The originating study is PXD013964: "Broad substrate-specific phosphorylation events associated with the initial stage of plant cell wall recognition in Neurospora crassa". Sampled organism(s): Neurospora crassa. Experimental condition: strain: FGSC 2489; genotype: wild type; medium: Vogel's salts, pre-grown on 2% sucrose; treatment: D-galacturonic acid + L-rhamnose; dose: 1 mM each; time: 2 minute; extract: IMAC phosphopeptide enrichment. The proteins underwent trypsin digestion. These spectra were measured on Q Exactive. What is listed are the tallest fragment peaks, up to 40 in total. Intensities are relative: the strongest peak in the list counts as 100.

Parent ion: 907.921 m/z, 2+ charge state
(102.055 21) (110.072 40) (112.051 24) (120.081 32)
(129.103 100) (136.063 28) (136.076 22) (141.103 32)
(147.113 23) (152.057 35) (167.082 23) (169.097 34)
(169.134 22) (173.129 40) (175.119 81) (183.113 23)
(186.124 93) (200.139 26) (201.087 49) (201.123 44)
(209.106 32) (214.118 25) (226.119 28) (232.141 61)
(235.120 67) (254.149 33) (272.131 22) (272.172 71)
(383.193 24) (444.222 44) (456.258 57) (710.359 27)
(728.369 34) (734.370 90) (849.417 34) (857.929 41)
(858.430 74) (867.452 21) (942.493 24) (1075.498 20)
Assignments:
| m/z | ion |
|---|---|
| 175.119 | y1 |
| 272.172 | y2 |
| 456.258 | y4 |
| 728.369 | y8 |
| 942.493 | y10 |
| 201.123 | b2 |
| 710.359 | y8-H2O |
| 183.113 | b2-H2O |
| 254.149 | b3-H2O |
| 383.193 | b4-H2O |
| 173.129 | a2 |
| 102.055 | E immonium |
| 120.081 | F immonium |
Possible identities:
1. SIAEAS(+79.97)SFTLGGASPSPR 45%
2. SIAEASS(+79.97)FTLGGASPSPR 20%
3. S(+79.97)IAEASSFTLGGASPSPR 20%
Positional isomers that this scan does not fully resolve.
Precursor neutral mass: 1813.827 Da